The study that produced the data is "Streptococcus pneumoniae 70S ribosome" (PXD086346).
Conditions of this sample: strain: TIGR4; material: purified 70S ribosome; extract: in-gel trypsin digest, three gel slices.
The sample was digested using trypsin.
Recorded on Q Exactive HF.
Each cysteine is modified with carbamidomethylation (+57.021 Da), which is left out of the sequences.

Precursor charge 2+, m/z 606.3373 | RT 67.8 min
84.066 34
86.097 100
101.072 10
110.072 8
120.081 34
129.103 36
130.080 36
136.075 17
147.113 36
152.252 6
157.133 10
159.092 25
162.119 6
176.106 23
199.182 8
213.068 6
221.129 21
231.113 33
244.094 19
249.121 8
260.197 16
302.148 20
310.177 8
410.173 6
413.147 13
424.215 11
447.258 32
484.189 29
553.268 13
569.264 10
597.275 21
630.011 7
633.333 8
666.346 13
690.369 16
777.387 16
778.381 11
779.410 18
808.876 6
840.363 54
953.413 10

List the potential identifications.
FTAILIENYK [high]

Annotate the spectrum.
86.097: immonium L/I | 120.081: immonium F | 129.103: y1-18 | 136.075: immonium Y | 147.113: y1 | 221.129: a2 | 231.113: b2-18 | 249.121: b2 | 302.148: b3-18 | 310.177: y2 | 424.215: y3 | 553.268: y4 | 666.346: y5

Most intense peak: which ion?
m/z 86.097 represents immonium L/I, namely the immonium ion of leucine or isoleucine.

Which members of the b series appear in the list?
b2.

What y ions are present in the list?
y1, y2, y3, y4 and y5.

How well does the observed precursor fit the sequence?
Theoretical m/z = 606.3372, thus error = +0.2 ppm.